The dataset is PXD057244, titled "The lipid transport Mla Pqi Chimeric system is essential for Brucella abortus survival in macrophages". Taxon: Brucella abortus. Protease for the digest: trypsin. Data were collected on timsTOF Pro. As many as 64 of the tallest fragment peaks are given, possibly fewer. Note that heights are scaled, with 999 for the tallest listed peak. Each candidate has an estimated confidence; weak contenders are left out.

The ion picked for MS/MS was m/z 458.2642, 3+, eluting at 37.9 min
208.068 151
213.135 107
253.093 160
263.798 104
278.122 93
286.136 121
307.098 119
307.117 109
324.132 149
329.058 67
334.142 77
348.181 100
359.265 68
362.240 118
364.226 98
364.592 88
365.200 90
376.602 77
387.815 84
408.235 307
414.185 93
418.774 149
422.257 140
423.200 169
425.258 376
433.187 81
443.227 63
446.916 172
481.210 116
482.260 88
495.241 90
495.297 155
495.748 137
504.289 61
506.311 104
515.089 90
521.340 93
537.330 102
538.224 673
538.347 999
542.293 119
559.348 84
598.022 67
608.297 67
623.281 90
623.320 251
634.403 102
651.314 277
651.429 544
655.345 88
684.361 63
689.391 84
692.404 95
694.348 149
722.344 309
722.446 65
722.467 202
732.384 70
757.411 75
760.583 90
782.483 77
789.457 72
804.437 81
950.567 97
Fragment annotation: 425.258 (y3 +HLR), 213.135 (y3^2), 538.347 (y4 +L), 651.429 (y5 +L), 722.467 (y6 +A), 950.567 (y8 +DI), 253.093 (b2 +DH), 324.132 (b3 +A), 423.200 (b4 +V), 538.224 (b5 +D), 651.314 (b6 +I), 722.344 (b7 +A), 408.235 (y3-NH3), 634.403 (y5-NH3), 694.348 (a7)
Candidate sequences:
#1 DHAVDIALLHLR [99%]
Mods: none
Molecular formula: C61H101N19O17
Matched intensity: 49%
Taxon: Brucella abortus
Neutral mass: 1371.771 Da
Order not shown by the fragments: D1-H2, H10-R12